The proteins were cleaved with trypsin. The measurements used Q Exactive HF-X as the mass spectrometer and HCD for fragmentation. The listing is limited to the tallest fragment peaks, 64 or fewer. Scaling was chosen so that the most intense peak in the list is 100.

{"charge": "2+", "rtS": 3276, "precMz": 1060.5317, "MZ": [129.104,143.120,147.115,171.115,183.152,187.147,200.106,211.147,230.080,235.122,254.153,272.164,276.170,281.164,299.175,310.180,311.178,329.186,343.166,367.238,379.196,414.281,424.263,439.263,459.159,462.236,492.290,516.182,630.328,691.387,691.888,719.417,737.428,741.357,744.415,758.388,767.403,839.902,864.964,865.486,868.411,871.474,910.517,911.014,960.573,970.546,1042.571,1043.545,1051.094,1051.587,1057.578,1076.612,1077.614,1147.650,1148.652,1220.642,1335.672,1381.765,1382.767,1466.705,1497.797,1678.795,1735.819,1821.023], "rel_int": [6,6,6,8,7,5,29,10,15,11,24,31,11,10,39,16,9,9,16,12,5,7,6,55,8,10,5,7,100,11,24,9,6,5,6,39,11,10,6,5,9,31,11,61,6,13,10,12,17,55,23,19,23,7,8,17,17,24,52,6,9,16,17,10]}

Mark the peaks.
- a2, 143.120
- b2, 171.115
- b3-H2O, 254.153
- b3, 272.164
- y2, 276.170
- b4-H2O, 367.238
- b5-H2O, 424.263
- int PDMD, 459.159
- y4, 462.236
- y6, 630.328
- y7-NH3, 741.357
- y7, 758.388
- y15^2, 839.902
- y16^2, 868.411
- y8, 871.474
- y9, 970.546
- y10, 1057.578
- y11, 1220.642
- y12, 1335.672
- y13, 1466.705
- y15, 1678.795
- y16, 1735.819

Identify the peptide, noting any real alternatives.
GITLGPDMDYSVIQPAGETR
P(correct): 99%
Likely also present: QAVPLLDPHAPLVGTGIEYK, 2+, precursor 1059.60. Ions: y1 147.115, b2 200.106, b3 299.175, y2 310.180, b7 737.428, y7 767.403, y10 1076.612, y11 1147.650, y13 1381.765